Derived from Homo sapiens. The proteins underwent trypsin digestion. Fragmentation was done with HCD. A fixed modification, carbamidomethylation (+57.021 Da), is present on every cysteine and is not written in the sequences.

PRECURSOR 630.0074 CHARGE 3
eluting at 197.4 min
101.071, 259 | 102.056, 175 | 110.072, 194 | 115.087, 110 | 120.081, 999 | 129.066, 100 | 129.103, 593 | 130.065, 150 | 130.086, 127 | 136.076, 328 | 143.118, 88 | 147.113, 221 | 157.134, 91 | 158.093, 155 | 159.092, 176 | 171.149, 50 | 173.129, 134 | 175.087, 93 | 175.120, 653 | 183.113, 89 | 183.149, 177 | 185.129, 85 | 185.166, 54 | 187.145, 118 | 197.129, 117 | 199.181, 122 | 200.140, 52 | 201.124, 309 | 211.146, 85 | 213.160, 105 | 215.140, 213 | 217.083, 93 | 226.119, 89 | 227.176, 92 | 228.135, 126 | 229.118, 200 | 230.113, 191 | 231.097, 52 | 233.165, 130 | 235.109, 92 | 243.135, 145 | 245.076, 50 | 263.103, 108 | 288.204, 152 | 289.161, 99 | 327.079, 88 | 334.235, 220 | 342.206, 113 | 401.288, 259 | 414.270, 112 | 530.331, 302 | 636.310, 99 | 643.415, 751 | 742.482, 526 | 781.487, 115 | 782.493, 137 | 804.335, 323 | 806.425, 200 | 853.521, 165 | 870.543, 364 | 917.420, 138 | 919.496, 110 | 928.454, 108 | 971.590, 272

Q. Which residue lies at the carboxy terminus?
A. Residue: arginine (R).

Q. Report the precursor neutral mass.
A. Computed: 1887.000 Da. Method: (m/z − 1.00728) × 3.

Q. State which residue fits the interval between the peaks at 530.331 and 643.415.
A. The peaks are 113.084 apart, matching leucine or isoleucine (L/I) with residue mass 113.084.

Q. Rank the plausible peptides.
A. TN[+0.9840]SKDEQITQVLELLR
Certainty: highly likely

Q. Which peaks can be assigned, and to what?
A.
- 101.071: imm(Q)
- 102.056: imm(E)
- 158.093: y(1)-NH3+
- 175.120: y(1)+
- 217.083: b(2)+
- 288.204: y(2)+
- 342.206: VLE internal
- 401.288: y(3)+
- 530.331: y(4)+
- 643.415: y(5)+
- 742.482: y(6)+
- 804.335: b(7)+
- 853.521: y(7)-NH3+
- 870.543: y(7)+
- 917.420: b(8)+
- 971.590: y(8)+

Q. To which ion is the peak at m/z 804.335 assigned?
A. mz=804.335; ion=b(7)+; description=the first 7 residues (TNSKDEQ), charge 1+

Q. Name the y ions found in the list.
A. y1, y2, y3, y4, y5, y6, y7 and y8.

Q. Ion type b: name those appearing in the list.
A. b2, b7 and b8.